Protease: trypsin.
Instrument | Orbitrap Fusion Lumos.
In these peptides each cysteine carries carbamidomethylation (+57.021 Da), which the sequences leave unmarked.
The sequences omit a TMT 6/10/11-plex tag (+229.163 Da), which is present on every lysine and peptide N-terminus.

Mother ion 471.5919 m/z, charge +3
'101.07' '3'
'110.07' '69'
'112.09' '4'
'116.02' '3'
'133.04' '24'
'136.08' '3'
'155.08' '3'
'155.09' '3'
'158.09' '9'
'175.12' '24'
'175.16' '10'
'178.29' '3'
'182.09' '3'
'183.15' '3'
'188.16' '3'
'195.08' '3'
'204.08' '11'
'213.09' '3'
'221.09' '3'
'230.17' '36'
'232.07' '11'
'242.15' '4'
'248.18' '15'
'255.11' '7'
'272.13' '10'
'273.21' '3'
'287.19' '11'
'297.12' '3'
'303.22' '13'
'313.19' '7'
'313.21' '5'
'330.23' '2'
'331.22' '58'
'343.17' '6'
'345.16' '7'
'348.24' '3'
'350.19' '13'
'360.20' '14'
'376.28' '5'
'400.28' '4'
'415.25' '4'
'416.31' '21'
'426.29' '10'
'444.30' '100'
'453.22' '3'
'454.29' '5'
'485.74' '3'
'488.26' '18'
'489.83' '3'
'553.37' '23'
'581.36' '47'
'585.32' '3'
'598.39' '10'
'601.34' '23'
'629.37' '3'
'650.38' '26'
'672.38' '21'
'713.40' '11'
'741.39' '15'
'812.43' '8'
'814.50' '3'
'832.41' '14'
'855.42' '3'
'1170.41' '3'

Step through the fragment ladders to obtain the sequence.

Precursor at m/z 471.5919 and 3+, hence neutral mass 1411.754 Da.

Reading the y ions from the C-terminus, with water plus a proton (19.018) as the start:
y1 175.12: +156.10 = R
y3 360.20: +185.08 = perhaps A + N, or G + Q (order unknown)
y4 488.26: +128.06 = Q
y5 601.34: +113.08 = L/I
y6 672.38: +71.04 = A
y7 832.41: +160.03 = C(+57.02)
The last y ion falls 580.35 short of MH+, which corresponds to a gap (residues unknown)

b ladder as read from the N-terminus, with a proton (1.007) as the base:
b1 331.22: +330.21 = T with the terminal +229.16
b2 444.30: +113.08 = L/I
b3 581.36: +137.06 = H
b4 741.39: +160.03 = C(+57.02)
b5 812.43: +71.04 = A

Result: TLHCALQ<gap 185.08>R, incomplete where a mass is shown. L stands for leucine or isoleucine, which have the same mass.

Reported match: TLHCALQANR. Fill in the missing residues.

- AN: calculated 185.080, observed 185.08
Peptide mass: 1411.756 Da (calculated).

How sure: 0.99
Identified fragments: 101.07 is imm(Q), 110.07 is imm(H), 112.09 is imm(R-NH3), 133.04 is imm(C(cam)), 158.09 is y_1-NH3+, 175.12 is y_1+, 204.08 is internal-CA-CO, 230.17 is cleaved tag, 232.07 is internal-CA, 242.15 is internal-LQ, 272.13 is y_2-NH3+, 303.22 is a_1+, 313.19 is internal-ALQ, 331.22 is b_1+, 343.17 is y_3-NH3+, 345.16 is internal-CAL, 360.20 is y_3+, 416.31 is a_2+, 426.29 is b_2-H2O+, 444.30 is b_2+, 488.26 is y_4+, 553.37 is a_3+, 581.36 is b_3+, 601.34 is y_5+, 672.38 is y_6+, 713.40 is a_4+, 741.39 is b_4+, 812.43 is b_5+, 832.41 is y_7+